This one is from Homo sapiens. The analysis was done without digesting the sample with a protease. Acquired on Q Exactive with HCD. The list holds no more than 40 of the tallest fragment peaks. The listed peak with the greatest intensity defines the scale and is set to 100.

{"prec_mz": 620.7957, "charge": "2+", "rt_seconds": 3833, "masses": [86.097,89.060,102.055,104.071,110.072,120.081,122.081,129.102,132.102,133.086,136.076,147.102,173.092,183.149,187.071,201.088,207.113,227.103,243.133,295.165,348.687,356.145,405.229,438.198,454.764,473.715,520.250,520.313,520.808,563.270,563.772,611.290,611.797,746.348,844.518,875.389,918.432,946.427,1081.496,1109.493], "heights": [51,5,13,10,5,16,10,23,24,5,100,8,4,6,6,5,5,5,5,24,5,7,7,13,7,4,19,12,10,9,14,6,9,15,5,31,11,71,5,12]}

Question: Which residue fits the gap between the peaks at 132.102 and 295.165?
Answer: The difference is 163.063, which corresponds to tyrosine (Y), residue mass 163.063.

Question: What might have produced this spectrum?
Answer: REAYPEEAYI
Certainty: 0.99

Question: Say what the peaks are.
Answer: L/I immonium = 86.097, E immonium = 102.055, y1 = 132.102, Y immonium = 136.076, EA-CO internal = 173.092, EA internal = 201.088, PE internal = 227.103, y2 = 295.165, PEE internal = 356.145, b7^2 = 438.198, b8^2 = 473.715, b4 = 520.250, b6 = 746.348, b7 = 875.389, a8 = 918.432, b8 = 946.427, a9 = 1081.496, b9 = 1109.493

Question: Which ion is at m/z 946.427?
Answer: The peak at m/z 946.427 belongs to b8, i.e. the first 8 residues (REAYPEEA), charge 1+.

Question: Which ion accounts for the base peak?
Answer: At m/z 136.076: Y immonium, corresponding to the immonium ion of tyrosine.